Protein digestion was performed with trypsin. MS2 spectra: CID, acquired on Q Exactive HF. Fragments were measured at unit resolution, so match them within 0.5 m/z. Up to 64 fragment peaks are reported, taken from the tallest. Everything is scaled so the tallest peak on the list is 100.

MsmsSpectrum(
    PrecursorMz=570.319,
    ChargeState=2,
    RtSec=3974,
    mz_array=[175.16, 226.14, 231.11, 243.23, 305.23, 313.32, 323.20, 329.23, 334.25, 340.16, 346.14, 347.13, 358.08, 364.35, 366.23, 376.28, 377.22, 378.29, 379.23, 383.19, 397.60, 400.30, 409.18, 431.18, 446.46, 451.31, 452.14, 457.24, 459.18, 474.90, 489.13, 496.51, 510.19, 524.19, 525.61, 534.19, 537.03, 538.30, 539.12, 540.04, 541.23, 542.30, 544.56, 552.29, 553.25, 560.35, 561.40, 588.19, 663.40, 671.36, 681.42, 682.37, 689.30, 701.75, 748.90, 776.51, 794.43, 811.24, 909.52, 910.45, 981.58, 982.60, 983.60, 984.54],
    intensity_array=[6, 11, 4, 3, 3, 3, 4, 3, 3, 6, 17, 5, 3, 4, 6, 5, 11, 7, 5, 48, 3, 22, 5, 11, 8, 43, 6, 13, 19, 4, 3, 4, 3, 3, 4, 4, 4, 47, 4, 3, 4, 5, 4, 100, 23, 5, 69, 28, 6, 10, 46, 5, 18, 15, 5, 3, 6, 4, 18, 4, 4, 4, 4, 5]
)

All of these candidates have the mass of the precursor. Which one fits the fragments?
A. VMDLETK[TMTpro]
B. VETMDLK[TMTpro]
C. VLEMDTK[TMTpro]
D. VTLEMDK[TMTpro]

Answer: A (VMDLETK[TMTpro]). A count of matched b and y ions gives 11 for A, 2 for B, 4 for C and 2 for D.

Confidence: firm
What each peak is: 451.31 y1+ +K[TMTpro], 552.29 y2+ +T, 681.42 y3+ +E, 794.43 y4+ +L, 909.52 y5+ +D, 231.11 b2+ +VM, 346.14 b3+ +D, 459.18 b4+ +L, 588.19 b5+ +E, 689.30 b6+ +T, 663.40 y3-H2O+, 776.51 y4-H2O+, 671.36 b6-H2O+, 431.18 a4+, 561.40 p-H2O++, 452.14 y1+ iso1, 553.25 y2+ iso1, 682.37 y3+ iso1, 910.45 y5+ iso1